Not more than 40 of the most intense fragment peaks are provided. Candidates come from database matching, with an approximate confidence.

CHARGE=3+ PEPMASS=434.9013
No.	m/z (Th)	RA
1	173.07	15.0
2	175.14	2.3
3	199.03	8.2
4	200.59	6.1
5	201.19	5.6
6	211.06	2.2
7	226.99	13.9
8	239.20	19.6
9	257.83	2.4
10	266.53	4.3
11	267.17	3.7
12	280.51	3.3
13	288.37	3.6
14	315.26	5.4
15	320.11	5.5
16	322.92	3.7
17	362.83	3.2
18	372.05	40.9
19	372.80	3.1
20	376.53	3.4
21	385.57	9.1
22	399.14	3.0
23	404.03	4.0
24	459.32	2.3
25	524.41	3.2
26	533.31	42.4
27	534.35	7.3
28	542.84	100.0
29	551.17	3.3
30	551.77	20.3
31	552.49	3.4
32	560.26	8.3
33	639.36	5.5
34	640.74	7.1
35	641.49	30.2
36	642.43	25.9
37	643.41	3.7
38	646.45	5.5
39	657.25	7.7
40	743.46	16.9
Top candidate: SLGSNTPINMIR [99%]
Theoretical neutral mass: 1301.6762 Da
Precursor mass error: +4.5 ppm
Matched intensity: 64%
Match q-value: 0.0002
Protein match: Small ribosomal subunit protein uS5 (rpsE, P21467)
Precursor neutral mass: 1301.682 Da
Marked peaks: 173.07 [a2 or b4²⁺] | 175.14 [y1] | 201.19 [b2] | 267.17 [y4²⁺] | 288.37 [y2] | 372.05 [y6²⁺] | 385.57 [b8²⁺] | 459.32 [b5] | 533.31 [y4] | 534.35 [y4 M+1] | 542.84 [y10-H2O²⁺] | 551.77 [y10²⁺] | 560.26 [b6] | 639.36 [b7-H2O] | 646.45 [y5] | 657.25 [b7] | 743.46 [y6]

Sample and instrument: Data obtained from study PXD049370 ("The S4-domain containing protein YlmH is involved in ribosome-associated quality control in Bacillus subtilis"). The sample material stems from Bacillus subtilis subsp. subtilis str. 168. Sample conditions: strain: 168; material: cells; medium: LB; extract: anti-FLAG affinity pull-down, in-gel tryptic digest. Proteins were subjected to digestion with trypsin. The instrument used was Q Exactive Plus. Fragment m/z values are accurate only to about 0.5.